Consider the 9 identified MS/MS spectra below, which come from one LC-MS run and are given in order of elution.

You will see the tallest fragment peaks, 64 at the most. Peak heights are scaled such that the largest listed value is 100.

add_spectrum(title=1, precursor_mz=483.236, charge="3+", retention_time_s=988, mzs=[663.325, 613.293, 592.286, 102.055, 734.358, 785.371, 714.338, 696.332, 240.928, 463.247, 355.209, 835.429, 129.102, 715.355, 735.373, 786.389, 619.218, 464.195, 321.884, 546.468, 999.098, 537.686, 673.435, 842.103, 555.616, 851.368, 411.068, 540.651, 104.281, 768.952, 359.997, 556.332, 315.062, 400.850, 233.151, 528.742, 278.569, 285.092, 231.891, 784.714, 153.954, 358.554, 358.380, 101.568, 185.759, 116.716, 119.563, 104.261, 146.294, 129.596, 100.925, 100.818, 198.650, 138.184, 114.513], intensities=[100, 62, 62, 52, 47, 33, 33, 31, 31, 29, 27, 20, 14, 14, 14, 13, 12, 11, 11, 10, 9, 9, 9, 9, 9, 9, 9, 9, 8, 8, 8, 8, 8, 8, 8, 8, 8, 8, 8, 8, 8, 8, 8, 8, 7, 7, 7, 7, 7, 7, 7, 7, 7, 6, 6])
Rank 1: (+42.01)-RGVEETAAEC(+57.02)RK [99%]
Formula: C57H98N20O22S | Taxon: Homo sapiens
Fragment annotation:
  102.055 E immonium
  129.102 y1-H2O
  355.209 b3
  463.247 y3
  592.286 y4
  613.293 b5
  663.325 y5
  696.332 b6-H2O
  714.338 b6
  734.358 y6
  785.371 b7

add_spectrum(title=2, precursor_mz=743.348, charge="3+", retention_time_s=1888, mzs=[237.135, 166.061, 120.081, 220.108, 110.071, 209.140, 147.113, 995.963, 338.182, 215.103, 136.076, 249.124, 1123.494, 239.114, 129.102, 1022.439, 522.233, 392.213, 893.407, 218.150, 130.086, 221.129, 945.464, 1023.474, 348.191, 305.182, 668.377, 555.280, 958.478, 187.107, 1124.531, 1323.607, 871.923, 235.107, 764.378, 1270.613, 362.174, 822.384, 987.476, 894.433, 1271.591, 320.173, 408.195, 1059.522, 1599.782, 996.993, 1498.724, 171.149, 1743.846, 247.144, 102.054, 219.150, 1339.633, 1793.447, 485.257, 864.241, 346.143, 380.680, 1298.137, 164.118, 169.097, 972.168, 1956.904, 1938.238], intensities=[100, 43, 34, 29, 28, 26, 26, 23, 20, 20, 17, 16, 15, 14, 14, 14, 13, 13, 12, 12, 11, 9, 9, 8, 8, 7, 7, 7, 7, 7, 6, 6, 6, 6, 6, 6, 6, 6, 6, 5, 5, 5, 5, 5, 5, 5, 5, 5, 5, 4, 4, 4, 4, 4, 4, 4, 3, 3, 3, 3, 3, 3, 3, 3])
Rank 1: VHTFVVDC(+57.02)SNREDIYSSAK isolated at M+1 [85%]; or VHTFVVDC(+57.02)SN(+0.98)REDIYSSAK [5%]
The extra dalton could be deamidation or an isotope peak.
Formula: C95H147N27O33S | Taxon: Homo sapiens
Fragment annotation (top candidate):
  102.054 E immonium
  110.071 H immonium
  120.081 F immonium
  129.102 y1-H2O
  130.086 y1-NH3
  136.076 Y immonium
  147.113 y1
  187.107 int(VD-CO)
  209.140 a2
  215.103 int(VD)
  218.150 y2
  219.150 int(FV-CO)
  221.129 int(TF-CO)
  237.135 b2
  239.114 int(HT)
  247.144 int(FV)
  249.124 int(TF)
  305.182 y3
  320.173 b3-H2O
  338.182 b3
  348.191 int(TFV)
  392.213 y4
  555.280 y5
  995.963 y17++

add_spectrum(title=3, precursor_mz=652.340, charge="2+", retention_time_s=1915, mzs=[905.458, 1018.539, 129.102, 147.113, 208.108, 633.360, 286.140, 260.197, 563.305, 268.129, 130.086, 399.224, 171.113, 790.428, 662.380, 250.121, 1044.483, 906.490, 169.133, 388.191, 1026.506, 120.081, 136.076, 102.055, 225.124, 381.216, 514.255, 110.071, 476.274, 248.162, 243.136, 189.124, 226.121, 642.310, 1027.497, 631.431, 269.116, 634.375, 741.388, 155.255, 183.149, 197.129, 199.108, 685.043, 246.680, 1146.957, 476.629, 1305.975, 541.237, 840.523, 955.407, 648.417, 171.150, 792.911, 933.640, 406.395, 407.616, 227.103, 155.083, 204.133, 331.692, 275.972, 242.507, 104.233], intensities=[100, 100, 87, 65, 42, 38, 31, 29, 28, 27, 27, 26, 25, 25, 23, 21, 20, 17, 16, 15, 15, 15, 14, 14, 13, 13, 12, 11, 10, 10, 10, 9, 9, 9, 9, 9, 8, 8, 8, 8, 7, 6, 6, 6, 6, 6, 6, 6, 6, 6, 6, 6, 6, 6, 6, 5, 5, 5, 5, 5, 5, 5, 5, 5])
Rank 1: (+42.01)-DKLDQVSSEIK [99%]
Formula: C55H94N14O22 | Taxon: Homo sapiens
Fragment annotation:
  102.055 E immonium
  129.102 y1-H2O
  130.086 y1-NH3
  147.113 y1
  225.124 int(EI-H2O)
  243.136 int(EI)
  260.197 y2
  268.129 b2-H2O
  269.116 b2-NH3
  286.140 b2
  331.692 y6++
  381.216 b3-H2O
  399.224 b3
  476.274 y4
  514.255 b4
  563.305 y5
  642.310 b5
  662.380 y6
  741.388 b6
  790.428 y7
  905.458 y8
  1018.539 y9
  1044.483 b9

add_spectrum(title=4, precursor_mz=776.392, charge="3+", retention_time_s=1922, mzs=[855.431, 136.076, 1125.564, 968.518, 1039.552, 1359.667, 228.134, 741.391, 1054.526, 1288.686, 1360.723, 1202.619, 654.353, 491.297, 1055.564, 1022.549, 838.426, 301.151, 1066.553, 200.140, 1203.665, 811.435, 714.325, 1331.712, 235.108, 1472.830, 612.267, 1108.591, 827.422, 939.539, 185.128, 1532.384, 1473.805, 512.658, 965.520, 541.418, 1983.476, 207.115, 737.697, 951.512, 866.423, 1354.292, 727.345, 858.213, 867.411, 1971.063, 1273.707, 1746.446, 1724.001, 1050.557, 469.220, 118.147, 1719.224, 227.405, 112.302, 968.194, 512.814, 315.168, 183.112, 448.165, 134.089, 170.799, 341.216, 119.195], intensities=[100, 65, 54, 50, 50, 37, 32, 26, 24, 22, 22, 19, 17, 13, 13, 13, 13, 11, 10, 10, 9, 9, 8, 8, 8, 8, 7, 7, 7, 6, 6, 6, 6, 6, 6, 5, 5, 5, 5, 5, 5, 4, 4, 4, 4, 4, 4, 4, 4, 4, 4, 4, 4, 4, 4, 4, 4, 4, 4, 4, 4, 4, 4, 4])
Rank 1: LNIARNEQDAYAINSYTRSK [99%]
Formula: C99H159N31O34 | Taxon: Homo sapiens
Fragment annotation:
  136.076 Y immonium
  185.128 int(IA)
  200.140 a2
  207.115 int(AY-CO)
  228.134 b2
  235.108 int(AY)
  315.168 int(INS)
  341.216 b3
  491.297 y4
  654.353 y5
  741.391 y6
  811.435 b7
  855.431 y7
  968.518 y8
  1039.552 y9
  1054.526 b9
  1125.564 b10
  1202.619 y10
  1359.667 b12

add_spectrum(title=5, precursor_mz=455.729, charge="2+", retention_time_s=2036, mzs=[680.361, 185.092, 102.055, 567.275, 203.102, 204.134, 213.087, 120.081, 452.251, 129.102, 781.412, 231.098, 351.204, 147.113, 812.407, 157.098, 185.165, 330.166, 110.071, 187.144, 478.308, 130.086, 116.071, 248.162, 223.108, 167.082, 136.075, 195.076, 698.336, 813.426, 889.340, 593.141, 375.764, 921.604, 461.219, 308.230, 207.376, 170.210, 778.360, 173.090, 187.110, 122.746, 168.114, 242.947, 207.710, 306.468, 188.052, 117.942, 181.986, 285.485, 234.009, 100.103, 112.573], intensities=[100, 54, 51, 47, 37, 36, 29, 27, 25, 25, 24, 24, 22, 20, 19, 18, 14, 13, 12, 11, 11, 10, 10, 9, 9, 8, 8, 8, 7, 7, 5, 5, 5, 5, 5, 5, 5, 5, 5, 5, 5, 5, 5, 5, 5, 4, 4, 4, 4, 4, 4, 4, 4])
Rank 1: (+42.01)-STLDTFGK [99%]
Formula: C40H63N9O15 | Taxon: Homo sapiens
Fragment annotation:
  102.055 a1
  120.081 F immonium
  129.102 y1-H2O
  130.086 y1-NH3
  147.113 y1
  187.110 y2-NH3
  203.102 a2
  204.134 y2
  213.087 b2-H2O
  231.098 b2
  330.166 int(TLD)
  351.204 y3
  452.251 y4
  567.275 y5
  680.361 y6
  781.412 y7

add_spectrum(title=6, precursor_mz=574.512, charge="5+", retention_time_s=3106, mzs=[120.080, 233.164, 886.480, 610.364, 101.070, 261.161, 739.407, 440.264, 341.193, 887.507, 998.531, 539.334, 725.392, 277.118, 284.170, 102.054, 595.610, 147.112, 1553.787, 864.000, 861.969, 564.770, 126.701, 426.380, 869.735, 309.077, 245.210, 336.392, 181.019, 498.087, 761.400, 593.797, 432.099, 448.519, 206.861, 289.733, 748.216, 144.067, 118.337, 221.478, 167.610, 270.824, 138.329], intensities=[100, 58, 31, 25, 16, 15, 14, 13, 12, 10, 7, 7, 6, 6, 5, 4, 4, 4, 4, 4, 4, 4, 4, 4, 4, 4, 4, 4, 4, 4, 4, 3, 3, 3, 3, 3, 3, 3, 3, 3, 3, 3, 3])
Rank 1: FLPERASAILNRMQNIQFEAVVGHK [90%]
Formula: C128H206N38O35S | Taxon: Homo sapiens
Fragment annotation:
  101.070 Q immonium
  102.054 E immonium
  120.080 F immonium
  147.112 y1
  233.164 a2
  261.161 b2
  277.118 int(FE)
  284.170 y2
  341.193 y3
  440.264 y4
  539.334 y5
  610.364 y6
  739.407 y7
  886.480 y8

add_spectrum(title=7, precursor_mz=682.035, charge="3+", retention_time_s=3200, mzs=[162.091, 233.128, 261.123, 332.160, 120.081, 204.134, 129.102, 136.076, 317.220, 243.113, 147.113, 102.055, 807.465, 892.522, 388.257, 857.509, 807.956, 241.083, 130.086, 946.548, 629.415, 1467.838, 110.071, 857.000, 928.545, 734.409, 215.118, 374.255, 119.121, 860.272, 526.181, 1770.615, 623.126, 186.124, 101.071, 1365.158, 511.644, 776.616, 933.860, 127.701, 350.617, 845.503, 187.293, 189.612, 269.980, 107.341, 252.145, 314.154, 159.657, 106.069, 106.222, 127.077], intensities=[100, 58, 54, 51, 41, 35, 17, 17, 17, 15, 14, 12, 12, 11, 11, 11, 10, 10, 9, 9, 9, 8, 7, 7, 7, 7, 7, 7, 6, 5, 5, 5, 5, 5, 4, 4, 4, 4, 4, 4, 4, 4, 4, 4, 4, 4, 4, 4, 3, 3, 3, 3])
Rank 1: (+42.01)-FAAVGFHRGLTSELQALGK [90%]
Formula: C93H146N26O26 | Taxon: Homo sapiens
Fragment annotation:
  101.071 Q immonium
  102.055 E immonium
  110.071 H immonium
  120.081 F immonium
  129.102 y1-H2O
  130.086 y1-NH3
  147.113 y1
  162.091 a1
  186.124 y2-H2O
  204.134 y2
  233.128 a2
  243.113 b2-H2O
  261.123 b2
  314.154 b3-H2O
  317.220 y3
  332.160 b3
  388.257 y4

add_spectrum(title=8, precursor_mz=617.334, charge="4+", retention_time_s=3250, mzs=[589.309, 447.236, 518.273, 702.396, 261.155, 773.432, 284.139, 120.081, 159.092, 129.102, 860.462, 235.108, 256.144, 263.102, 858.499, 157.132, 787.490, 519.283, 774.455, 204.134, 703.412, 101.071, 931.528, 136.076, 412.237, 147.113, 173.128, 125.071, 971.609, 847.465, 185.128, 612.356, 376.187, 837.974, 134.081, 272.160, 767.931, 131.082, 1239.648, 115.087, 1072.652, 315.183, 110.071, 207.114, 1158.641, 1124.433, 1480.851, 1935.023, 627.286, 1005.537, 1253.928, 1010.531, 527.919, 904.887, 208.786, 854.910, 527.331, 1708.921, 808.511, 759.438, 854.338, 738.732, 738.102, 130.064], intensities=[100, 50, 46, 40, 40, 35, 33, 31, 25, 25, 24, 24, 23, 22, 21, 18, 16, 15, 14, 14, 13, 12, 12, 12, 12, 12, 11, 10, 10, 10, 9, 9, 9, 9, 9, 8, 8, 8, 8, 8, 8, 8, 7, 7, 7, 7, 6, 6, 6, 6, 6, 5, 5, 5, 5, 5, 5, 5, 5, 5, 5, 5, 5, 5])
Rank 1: PWKLSFSYGRALQASALAAWGGK isolated at M+1 [85%]; or anything else [15%]
Formula: C116H173N31O29 | Taxon: Homo sapiens
Fragment annotation:
  101.071 Q immonium
  120.081 F immonium
  129.102 y1-H2O
  131.082 y3++
  136.076 Y immonium
  147.113 y1
  157.132 int(AL-CO)
  159.092 W immonium
  185.128 int(AL)
  204.134 y2
  207.114 int(SF-CO)
  235.108 int(SF)
  256.144 a2
  261.155 y3
  272.160 int(SAL)
  284.139 b2
  315.183 int(WK)
  412.237 b3
  447.236 y4
  518.273 y5
  589.309 y6
  612.356 b5
  702.396 y7
  773.432 y8
  860.462 y9

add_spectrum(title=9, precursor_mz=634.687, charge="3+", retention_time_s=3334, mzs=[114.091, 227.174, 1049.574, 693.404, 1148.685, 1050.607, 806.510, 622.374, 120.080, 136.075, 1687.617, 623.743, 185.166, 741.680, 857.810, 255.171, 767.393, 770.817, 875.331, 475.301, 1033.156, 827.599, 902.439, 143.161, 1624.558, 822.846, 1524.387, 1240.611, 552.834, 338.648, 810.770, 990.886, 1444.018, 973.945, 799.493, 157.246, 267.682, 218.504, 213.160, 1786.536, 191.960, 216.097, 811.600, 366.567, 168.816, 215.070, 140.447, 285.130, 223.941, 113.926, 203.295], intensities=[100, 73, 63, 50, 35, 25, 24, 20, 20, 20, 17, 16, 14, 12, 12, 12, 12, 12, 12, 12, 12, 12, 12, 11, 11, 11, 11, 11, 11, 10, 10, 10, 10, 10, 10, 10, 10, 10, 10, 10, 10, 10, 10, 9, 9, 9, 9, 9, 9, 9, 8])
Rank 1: (+42.01)-VIGNQSLVNELAFTARK [90%]
Formula: C84H140N24O26 | Taxon: Homo sapiens
Fragment annotation:
  114.091 a1
  120.080 F immonium
  185.166 int(LV-CO)
  213.160 int(LV)
  216.097 int(QS)
  227.174 a2
  255.171 b2
  475.301 y4
  622.374 y5
  693.404 y6
  1049.574 y9

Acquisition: The origin of the sample is Homo sapiens. Protein digestion was performed with trypsin. The spectra were recorded with HCD fragmentation.